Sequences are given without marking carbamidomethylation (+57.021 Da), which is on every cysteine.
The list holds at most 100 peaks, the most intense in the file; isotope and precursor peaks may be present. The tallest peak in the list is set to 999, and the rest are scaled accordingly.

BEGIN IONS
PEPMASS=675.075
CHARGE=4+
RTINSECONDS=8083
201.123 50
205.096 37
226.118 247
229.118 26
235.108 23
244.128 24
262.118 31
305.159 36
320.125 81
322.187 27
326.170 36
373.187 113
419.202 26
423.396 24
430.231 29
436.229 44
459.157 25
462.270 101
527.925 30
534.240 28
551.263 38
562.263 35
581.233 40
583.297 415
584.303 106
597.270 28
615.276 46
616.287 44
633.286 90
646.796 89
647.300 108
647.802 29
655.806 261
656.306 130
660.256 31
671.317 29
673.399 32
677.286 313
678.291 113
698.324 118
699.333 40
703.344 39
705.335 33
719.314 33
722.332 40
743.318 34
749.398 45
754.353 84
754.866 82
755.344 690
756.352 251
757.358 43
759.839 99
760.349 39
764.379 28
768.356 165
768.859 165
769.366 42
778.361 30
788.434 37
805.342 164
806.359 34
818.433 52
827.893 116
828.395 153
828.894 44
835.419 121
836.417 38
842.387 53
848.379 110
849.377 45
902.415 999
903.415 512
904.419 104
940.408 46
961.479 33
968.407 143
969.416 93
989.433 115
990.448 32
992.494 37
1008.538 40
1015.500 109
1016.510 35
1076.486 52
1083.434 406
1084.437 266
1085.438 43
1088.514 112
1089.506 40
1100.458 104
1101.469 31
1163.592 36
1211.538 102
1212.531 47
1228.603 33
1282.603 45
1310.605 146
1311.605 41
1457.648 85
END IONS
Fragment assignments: internal FG (205.10) | internal PQ (226.12) | internal DK (244.13) | internal FN (262.12) | y2-NH3 (305.16) | internal FGD (320.13) | y2 (322.19) | internal PQF (373.19) | y3-NH3 (419.20) | y3 (436.23) | b4 (562.26) | y4 (583.30) | y4 iso1 (584.30) | b9-H2O(2+) (597.27) | b10-H2O(2+) (646.80) | b10-H2O(2+) iso1 (647.30) | b10-H2O(2+) iso2 (647.80) | b10(2+) (655.81) | b10(2+) iso1 (656.31) | b5-NH3 (660.26) | b5 (677.29) | b5 iso1 (678.29) | y5 (698.32) | y5 iso1 (699.33) | y6 (755.34) | y6 iso1 (756.35) | y6 iso2 (757.36) | b12-NH3(2+) (759.84) | b12(2+) (768.36) | b12(2+) iso1 (768.86) | b12(2+) iso2 (769.37) | b6 (805.34) | y7 (902.42) | y7 iso1 (903.42) | y7 iso2 (904.42) | a7 (940.41) | b7 (968.41) | b7 iso1 (969.42) | y8 (1015.50) | y8 iso1 (1016.51) | b8 (1083.43) | b8 iso1 (1084.44) | b8 iso2 (1085.44) | b9 (1211.54) | b9 iso1 (1212.53) | a10 (1282.60) | b10 (1310.61) | b10 iso1 (1311.61)
Call: RFEEDQYDKVPQFIFGDFNFR 99%
Molecular formula: C126H173N31O36; Theoretical neutral mass: 2696.2660 Da; Explained intensity: 73%; Backbone bonds with an ion: 15 of 20; Source protein: inositol-polyphosphate 5-phosphatase (MEDL_15374, A0A8S3QWF1); Protein positions: 265-285; Protein's organism: Mytilus edulis; Observed mass: 2696.271 Da; Order not fixed by the main ion series: R1-E4, P11-Q12, F20-R21

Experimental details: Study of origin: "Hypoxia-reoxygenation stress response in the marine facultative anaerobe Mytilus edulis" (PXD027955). Organism(s): Mytilus edulis. Recorded for this sample: material: digestive gland mitochondria; extract: phosphoprotein enrichment; treatment: normoxic control. Proteins were subjected to digestion with trypsin. MS/MS acquired on Q Exactive.